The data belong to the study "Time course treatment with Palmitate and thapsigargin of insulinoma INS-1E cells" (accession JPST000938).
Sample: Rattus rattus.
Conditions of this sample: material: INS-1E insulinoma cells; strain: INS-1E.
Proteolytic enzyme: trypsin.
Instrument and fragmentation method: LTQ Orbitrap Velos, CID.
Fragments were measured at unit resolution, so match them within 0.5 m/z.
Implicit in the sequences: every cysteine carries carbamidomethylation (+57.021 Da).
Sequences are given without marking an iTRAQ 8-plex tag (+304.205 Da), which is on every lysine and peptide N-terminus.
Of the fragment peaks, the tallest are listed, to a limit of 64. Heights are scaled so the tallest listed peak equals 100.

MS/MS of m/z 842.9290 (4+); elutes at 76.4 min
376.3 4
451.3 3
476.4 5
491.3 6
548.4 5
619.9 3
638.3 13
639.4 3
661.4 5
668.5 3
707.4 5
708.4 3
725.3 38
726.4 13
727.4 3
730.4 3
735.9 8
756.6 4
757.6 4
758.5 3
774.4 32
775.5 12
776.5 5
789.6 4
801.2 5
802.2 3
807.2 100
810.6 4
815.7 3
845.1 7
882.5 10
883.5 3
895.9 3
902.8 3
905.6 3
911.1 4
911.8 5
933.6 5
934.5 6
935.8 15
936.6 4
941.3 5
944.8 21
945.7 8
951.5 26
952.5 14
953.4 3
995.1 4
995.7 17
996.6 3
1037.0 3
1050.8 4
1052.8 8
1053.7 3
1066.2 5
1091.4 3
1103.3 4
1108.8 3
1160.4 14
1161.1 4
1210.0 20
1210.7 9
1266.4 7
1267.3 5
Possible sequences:
- VLYDAEISQIHQSVTDTNVILSM[Oxidation]DNSR (prob. 99%)
Formula: C136[13C]7H234N39[15N]O51S
Calculated monoisotopic mass: 3367.6873 Da
Intensity explained: 38%
From protein: Keratin, type II cytoskeletal 2 epidermal (KRT2, P35908)
Position in protein: 315-341
Measured neutral mass: 3367.687 Da
Order taken from the database: V1-V14, T17-N18, D24-R27
Identified fragments: 491.3 -> y4, 638.3 -> y5, 639.4 -> y5 iso1, 707.4 -> y6-H2O, 725.3 -> y6, 726.4 -> y6 iso1, 933.6 -> y8-H2O, 934.5 -> y8-NH3, 935.8 -> b14-H2O++, 944.8 -> b14++, 951.5 -> y8, 952.5 -> y8 iso1, 995.1 -> b15++, 1052.8 -> b16++, 1160.4 -> b18++, 1210.0 -> b19++